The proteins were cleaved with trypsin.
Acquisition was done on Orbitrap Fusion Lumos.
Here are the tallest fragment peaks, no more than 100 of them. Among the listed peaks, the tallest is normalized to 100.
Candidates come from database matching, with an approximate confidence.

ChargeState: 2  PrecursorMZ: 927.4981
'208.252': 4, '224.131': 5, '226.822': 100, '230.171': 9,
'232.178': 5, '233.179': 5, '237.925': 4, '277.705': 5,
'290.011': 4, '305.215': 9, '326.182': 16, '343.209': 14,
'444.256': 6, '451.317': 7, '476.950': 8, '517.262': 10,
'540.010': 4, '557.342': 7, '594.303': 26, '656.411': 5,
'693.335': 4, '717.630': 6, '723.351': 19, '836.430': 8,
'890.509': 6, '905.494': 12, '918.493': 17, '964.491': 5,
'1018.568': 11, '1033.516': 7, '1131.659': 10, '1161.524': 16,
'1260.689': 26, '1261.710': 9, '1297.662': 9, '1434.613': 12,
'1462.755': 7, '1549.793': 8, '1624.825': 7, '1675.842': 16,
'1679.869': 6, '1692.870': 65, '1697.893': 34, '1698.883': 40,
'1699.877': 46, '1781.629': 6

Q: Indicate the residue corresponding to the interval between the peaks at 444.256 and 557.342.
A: Peak-to-peak difference 113.086; matches leucine or isoleucine (L/I), residue mass 113.084.

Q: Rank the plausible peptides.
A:
1) (+304.21)-SSDEIQSFVLTPAR | 99%

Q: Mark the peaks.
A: 343.209 y3+; 444.256 y4+; 557.342 y5+; 656.411 y6+; 890.509 y8+; 1018.568 y9+; 1131.659 y10+; 1260.689 y11+; 1462.755 y13+; 594.303 b3+; 723.351 b4+; 836.430 b5+; 964.491 b6+; 1297.662 b9+; 1679.869 b13+; 326.182 y3-NH3+; 1033.516 b7-H2O+; 918.493 p-H2O++; 305.215 tag ion

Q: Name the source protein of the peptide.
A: Transcription-repair-coupling factor (mfd, Q6MGN1), residues 214 to 227.